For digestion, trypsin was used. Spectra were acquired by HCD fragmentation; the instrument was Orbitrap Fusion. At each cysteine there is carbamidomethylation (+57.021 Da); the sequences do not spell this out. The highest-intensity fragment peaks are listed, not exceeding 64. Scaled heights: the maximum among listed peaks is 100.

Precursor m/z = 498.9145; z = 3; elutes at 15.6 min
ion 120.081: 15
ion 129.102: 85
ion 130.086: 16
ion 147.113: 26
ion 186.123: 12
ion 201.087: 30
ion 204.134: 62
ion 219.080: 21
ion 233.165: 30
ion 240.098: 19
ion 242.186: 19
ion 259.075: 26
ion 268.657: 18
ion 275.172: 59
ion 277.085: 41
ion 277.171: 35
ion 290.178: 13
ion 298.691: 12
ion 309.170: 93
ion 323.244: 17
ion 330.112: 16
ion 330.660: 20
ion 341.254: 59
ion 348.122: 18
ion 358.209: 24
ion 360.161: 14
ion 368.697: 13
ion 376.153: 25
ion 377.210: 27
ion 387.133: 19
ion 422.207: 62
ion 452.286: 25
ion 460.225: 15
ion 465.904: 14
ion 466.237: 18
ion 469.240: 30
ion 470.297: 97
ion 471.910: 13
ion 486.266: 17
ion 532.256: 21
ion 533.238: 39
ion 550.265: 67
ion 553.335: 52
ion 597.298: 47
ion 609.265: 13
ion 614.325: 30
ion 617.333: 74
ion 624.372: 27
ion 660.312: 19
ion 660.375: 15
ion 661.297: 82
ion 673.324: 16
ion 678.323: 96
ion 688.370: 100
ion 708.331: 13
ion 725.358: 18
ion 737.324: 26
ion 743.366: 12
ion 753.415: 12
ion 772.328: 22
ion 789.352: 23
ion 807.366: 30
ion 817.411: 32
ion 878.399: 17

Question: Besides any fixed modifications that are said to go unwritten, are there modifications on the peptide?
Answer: Reportable modification: yes; oxidation on M5 and oxidation on M10.

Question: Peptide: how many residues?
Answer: It has 13 residues.

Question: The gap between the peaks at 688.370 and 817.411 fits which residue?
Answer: Peak-to-peak difference 129.041; matches glutamate (E), residue mass 129.043.

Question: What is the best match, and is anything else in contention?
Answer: KLVEM(+15.99)AEQQM(+15.99)AGK
Estimated confidence: firm, 99%

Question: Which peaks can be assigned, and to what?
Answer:
688.370 → b6+
470.297 → b4+
678.323 → y6+
309.170 → b5++
129.102 → y1-H2O+
661.297 → y6-NH3+
617.333 → b5+
550.265 → y5+
204.134 → y2+
422.207 → y4+
275.172 → y3+
341.254 → b3+
553.335 → b5-CH4SO+
277.085 → internal EM(+15.99)
533.238 → y5-NH3+
817.411 → b7+
614.325 → y6-CH4SO+
201.087 → internal AE
807.366 → y7+
624.372 → b6-CH4SO+
259.075 → internal EM(+15.99)-H2O
147.113 → y1+
452.286 → b4-H2O+
376.153 → internal VEM(+15.99)
358.209 → y4-CH4SO+
789.352 → y7-H2O+
219.080 → internal M(+15.99)A
242.186 → b2+
348.122 → internal EM(+15.99)A
486.266 → y5-CH4SO+
878.399 → y8+
323.244 → b3-H2O+
130.086 → y1-NH3+
330.112 → internal EM(+15.99)A-H2O
660.375 → a6+
743.366 → y7-CH4SO+
753.415 → b7-CH4SO+
186.123 → y2-H2O+